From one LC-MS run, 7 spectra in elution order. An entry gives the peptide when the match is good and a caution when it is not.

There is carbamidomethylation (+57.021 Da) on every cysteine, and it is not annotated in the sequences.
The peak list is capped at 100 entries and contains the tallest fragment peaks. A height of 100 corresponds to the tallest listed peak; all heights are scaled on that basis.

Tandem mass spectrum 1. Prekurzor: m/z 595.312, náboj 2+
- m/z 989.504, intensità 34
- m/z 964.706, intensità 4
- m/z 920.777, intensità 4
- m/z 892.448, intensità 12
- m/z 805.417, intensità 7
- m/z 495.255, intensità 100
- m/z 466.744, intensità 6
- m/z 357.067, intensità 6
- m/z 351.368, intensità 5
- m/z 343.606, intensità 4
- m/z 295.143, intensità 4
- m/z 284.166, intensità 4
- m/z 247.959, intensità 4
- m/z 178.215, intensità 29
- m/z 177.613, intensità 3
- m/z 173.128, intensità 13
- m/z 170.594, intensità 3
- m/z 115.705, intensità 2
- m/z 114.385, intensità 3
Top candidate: TVPSAK[GG]ETSR
ID confidence: 90%
Assigned peaks: a2 = 173.128, y8²⁺ = 495.255, y6 = 805.417, y7 = 892.448, y8 = 989.504

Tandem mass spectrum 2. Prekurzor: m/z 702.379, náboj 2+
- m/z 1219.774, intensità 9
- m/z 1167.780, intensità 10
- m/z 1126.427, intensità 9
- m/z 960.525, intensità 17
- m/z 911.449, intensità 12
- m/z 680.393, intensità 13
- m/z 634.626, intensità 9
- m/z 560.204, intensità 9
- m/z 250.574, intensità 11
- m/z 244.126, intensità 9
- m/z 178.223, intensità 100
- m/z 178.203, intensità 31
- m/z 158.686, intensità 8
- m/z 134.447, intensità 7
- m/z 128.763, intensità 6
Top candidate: SGVISGGASDLK[GG]AK
ID confidence: 55%
Lower-ranked matches: SGVISGGASDLKAK[GG] - 5%
Assigned peaks (top candidate): b3 = 244.126, y9 = 960.525

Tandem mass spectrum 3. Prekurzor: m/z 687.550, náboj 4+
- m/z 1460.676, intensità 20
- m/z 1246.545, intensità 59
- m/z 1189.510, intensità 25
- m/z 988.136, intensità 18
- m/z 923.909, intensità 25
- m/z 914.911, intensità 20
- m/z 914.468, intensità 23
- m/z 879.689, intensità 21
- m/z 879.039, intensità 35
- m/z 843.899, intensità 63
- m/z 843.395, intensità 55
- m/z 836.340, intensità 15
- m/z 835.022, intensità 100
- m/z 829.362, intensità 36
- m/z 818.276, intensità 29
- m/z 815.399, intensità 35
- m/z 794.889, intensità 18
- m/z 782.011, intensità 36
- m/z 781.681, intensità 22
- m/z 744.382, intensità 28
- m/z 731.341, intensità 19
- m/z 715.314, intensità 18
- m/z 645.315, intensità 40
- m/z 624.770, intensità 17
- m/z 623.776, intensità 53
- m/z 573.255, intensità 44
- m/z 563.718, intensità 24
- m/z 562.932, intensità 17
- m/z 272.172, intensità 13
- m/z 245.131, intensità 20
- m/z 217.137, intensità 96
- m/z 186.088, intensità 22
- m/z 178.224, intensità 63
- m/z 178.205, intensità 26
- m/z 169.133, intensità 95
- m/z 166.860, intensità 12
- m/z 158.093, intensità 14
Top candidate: LMCSLCHCPGATIGCDVK[GG]TCHR
ID confidence: 90%
Assigned peaks: y1-NH3 = 158.093, a2 = 217.137, b2 = 245.131, y4 = 573.255, y9²⁺ = 623.776, y19³⁺ = 781.681, y19³⁺ 13C = 782.011, y5 = 815.399, y20³⁺ = 835.022, y14²⁺ = 843.395, y14²⁺ 13C = 843.899, y6 = 914.468, y15-NH3²⁺ = 914.911, y8 = 1189.510, y9 = 1246.545, y11 = 1460.676

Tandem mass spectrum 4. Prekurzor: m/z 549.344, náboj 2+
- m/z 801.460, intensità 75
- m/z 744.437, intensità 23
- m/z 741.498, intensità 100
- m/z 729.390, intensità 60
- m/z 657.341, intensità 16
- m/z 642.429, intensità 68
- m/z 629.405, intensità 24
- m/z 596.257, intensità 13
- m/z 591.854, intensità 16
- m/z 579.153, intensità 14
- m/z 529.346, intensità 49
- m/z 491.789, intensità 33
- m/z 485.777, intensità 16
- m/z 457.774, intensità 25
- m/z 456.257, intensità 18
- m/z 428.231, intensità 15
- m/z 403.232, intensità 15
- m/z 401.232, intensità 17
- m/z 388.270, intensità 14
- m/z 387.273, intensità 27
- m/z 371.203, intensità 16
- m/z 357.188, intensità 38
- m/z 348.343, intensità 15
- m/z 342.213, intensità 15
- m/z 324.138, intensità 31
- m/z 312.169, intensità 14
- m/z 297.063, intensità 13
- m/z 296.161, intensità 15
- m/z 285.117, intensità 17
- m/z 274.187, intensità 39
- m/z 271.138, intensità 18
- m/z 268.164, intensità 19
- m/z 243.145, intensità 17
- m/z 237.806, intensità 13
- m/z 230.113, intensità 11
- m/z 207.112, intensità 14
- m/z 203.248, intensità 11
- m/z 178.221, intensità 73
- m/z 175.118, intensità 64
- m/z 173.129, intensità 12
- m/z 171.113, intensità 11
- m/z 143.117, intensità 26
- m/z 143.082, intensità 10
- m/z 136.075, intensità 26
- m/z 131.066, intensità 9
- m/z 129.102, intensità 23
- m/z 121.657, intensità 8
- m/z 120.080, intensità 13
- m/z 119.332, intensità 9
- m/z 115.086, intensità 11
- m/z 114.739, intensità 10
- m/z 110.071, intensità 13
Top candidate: NK[GG]VLAGILR
ID confidence: 98%
Assigned peaks: y1 = 175.118, b2 = 357.188, b3 = 456.257, y5 = 529.346, y6 = 642.429, y7 = 741.498

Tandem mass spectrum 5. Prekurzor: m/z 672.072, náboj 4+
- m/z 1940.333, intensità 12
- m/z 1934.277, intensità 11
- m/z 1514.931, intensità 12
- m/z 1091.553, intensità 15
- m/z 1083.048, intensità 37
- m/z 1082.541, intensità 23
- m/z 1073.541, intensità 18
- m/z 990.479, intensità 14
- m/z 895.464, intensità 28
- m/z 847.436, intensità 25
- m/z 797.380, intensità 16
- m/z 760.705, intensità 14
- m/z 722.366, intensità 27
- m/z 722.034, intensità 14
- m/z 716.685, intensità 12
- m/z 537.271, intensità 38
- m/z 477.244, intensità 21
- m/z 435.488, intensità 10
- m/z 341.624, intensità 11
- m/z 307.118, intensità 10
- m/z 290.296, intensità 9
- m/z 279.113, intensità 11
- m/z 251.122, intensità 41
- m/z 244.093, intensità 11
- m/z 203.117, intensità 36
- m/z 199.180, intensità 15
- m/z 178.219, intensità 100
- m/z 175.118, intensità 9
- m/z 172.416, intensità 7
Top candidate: FMQDPSLVGHTGLDNPEQK[GG]SSQR
ID confidence: 90%
Assigned peaks: y1 = 175.118, a2 = 251.122, b2 = 279.113, y4 = 477.244, y8²⁺ = 537.271, y19³⁺ = 722.034, y19³⁺ 13C = 722.366, y6 = 847.436, y17²⁺ = 990.479, y8 = 1073.541, y19²⁺ = 1082.541, y19²⁺ 13C = 1083.048

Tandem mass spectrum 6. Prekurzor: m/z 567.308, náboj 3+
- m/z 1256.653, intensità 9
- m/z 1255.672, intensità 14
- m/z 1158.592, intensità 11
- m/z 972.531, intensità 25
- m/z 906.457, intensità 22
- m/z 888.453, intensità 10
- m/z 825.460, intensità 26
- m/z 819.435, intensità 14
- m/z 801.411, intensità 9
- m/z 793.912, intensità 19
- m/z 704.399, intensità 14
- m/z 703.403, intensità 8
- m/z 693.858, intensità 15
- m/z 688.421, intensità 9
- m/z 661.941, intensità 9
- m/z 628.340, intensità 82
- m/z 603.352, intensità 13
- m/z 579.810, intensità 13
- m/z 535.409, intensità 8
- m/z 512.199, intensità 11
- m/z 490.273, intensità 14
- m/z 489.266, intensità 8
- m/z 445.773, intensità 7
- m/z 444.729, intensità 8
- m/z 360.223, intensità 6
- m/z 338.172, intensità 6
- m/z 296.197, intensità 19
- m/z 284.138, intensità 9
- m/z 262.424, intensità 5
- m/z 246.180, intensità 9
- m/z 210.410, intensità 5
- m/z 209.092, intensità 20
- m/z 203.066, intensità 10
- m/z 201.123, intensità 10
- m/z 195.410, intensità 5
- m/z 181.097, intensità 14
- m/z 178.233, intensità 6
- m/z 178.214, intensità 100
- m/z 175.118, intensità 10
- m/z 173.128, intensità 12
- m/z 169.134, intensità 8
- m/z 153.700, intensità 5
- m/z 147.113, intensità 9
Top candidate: LSLMPWFHGK[GG]ITR
ID confidence: 99%
Assigned peaks: a2 = 173.128, y1 = 175.118, b2 = 201.123, b3-H2O = 296.197, y8²⁺ = 579.810, y9²⁺ = 628.340, y10²⁺ = 693.858, y12²⁺ = 793.912, y6 = 825.460, y7 = 972.531, y9 = 1255.672

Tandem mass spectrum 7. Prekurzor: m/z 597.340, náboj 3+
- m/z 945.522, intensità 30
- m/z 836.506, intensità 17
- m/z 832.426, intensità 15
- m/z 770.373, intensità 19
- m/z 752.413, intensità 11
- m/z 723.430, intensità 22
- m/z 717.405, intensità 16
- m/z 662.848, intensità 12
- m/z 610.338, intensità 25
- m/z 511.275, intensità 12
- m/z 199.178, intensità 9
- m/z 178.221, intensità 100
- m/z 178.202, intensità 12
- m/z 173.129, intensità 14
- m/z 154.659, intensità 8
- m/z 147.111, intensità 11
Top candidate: NK[GG]GQDLLALIVAQHR
ID confidence: 90%
Assigned peaks: y4 = 511.275, y5 = 610.338, y13²⁺ = 717.405, y6 = 723.430, b6 = 770.373, y7 = 836.506

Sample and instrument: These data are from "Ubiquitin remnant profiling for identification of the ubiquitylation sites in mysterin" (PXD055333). Sample species: Homo sapiens. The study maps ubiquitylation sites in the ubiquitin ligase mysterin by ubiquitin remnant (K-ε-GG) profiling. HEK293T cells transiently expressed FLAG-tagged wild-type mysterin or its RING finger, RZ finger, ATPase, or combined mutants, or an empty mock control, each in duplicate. HEK293T lysates trypsin-digested; K-ε-GG ubiquitin remnant peptides enriched (PTMScan kit); EASY-nLC 1200 C18 120-min gradient; Orbitrap Fusion Lumos DDA, HCD 30%. Recorded for this sample: strain: HEK293T; material: cells; genotype: mysterin RING finger mutant (H4014N) overexpression; extract: K-ε-GG ubiquitin remnant peptide enrichment. The enzyme used for digestion was trypsin. Recorded with HCD fragmentation (instrument: Orbitrap Fusion Lumos).